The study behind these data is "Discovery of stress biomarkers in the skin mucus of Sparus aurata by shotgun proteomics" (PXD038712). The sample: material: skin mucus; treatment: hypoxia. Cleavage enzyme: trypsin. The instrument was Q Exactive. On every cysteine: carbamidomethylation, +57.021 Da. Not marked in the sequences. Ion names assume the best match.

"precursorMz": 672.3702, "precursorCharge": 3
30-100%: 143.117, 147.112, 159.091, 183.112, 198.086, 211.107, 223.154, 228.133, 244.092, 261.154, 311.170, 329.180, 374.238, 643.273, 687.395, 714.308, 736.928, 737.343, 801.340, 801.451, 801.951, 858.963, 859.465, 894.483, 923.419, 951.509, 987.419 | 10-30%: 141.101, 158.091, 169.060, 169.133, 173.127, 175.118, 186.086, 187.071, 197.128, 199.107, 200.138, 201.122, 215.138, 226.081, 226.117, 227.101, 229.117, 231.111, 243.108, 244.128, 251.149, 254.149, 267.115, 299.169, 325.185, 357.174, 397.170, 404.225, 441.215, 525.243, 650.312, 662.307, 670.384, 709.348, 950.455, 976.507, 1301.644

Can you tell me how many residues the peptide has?
Peptide length = 18 residues.

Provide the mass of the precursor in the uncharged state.
Taking the proton mass 1.00728 off the m/z and then multiplying by 3 gives 2014.089 Da.

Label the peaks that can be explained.
y1 at 147.112; y2 at 261.154; y3 at 374.238; y12++ at 687.395; y13++ at 736.928; y14++ at 801.451; y15++ at 858.963; y16++ at 894.483; y17++ at 951.509; b2 at 228.133; b3 at 299.169; y2-NH3 at 244.128; b2-NH3 at 211.107; b4-NH3 at 397.170; a2 at 200.138; y14++ isotope at 801.951; y15++ isotope at 859.465

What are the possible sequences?
LNADEVSLRPAQSFILNK, probability 0.99